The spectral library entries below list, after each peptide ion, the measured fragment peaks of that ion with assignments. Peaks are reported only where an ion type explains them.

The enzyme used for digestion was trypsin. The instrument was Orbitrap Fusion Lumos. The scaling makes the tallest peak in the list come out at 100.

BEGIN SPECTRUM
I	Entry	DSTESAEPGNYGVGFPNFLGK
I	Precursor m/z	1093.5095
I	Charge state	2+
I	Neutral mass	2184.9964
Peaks
159.077,"5" int. SA
203.066,"4" b2
204.135,"19" y2
212.103,"19" int. PN
213.087,"9" int. TE-H2O
231.098,"9" int. TE
269.126,"15" int. PGN
270.110,"8" int. ESA-H2O
286.104,"21" b3-H2O
288.120,"8" int. ESA
317.219,"16" y3
359.173,"30" int. FPN
415.150,"11" b4-H2O
432.190,"12" int. PGNY
464.289,"13" y4
472.259,"11" int. PNFL
489.210,"7" int. PGNYG
506.239,"5" int. FPNF
529.275,"4" int. PNFLG
573.218,"8" b6-H2O
588.279,"8" int. PGNYGV
591.234,"5" b6
658.358,"9" y6-NH3
675.384,"100" y6
702.264,"6" b7-H2O
822.453,"11" y7
879.475,"42" y8
978.539,"9" y9
1035.563,"20" y10
1198.624,"10" y11
1369.699,"4" y13
1449.719,"9" y14-NH3
1466.742,"49" y14
END SPECTRUM
Confidence: 0.99

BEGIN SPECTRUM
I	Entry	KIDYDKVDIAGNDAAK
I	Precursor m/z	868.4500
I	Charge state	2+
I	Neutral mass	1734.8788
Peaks
147.113,"54" y1
218.151,"55" y2
357.216,"55" b3
575.279,"50" y6
646.316,"71" y7
747.847,"36" y14++
759.399,"62" y8
763.396,"56" b6
874.432,"94" y9
973.502,"100" y10
977.484,"48" b8
1101.602,"43" y11
END SPECTRUM
Confidence: 0.99